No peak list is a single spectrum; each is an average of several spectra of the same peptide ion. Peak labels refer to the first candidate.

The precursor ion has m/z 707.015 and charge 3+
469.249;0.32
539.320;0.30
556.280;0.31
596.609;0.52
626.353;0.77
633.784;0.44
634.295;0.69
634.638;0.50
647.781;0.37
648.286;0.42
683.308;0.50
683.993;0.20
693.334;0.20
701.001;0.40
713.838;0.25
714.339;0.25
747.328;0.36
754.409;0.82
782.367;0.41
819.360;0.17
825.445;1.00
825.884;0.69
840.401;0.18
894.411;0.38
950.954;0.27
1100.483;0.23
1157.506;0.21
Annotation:
539.320	y5
626.353	y6 +S
754.409	y7 +Q
825.445	y8 +A
713.838	y13^2
782.367	y14^2 +H
825.884	y15^2 +S
894.411	y16^2 +H
596.609	y16^3
950.954	y17^2 +L
634.295	y17^3
469.249	b4
556.280	b5 +S
693.334	b6 +H
840.401	b7 +F
1100.483	b9 +ME
1157.506	b10 +G
647.781	b11^2 +H
683.308	b12^2 +A
747.328	b13^2 +Q
819.360	b15^2 +SG
701.001	precursor-18^3
634.638	y17^3 13C
648.286	b11^2 13C
714.339	y13^2 13C
Top hit: AFLHSHFMEGHAQSGPIPR
ID confidence: confident
Runners-up: none in contention
Formula: C95H139N29O25S
Residues whose order the peaks leave open: A1-F2, M8-E9, P16-R19

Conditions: The material is from Zea mays. Peptides were fragmented with CID.